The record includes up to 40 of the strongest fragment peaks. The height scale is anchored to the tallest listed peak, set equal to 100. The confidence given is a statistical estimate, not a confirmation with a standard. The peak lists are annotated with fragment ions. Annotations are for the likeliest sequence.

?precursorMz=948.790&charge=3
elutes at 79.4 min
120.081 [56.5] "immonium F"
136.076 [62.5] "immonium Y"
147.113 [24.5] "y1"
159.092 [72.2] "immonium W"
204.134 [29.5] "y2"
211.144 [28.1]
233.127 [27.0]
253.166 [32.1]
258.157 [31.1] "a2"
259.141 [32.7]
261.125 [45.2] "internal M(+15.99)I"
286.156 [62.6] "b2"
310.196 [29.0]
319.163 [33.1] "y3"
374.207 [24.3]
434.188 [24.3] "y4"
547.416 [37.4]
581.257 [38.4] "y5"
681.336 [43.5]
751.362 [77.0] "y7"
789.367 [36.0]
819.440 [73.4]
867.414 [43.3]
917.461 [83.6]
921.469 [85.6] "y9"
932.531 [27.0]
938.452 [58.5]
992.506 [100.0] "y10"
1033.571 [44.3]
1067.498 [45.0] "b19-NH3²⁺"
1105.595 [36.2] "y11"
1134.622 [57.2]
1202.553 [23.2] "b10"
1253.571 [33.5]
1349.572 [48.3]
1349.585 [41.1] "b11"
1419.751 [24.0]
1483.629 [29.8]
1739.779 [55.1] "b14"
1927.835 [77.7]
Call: VWLSFTHDTDM(+15.99)INYLAGIGLFDN(+0.98)GK - confident, 99%
Modifications: oxidation on M11 and deamidation on N23 | Molecular formula: C130H190N30O40S | Explained intensity: 51% | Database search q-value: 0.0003 | Observed mass: 2843.348 Da | Order not fixed by the main ion series: V1-W2, L3-D10, I12-Y14, G17-I18, G19-L20

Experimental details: The proteins underwent trypsin digestion.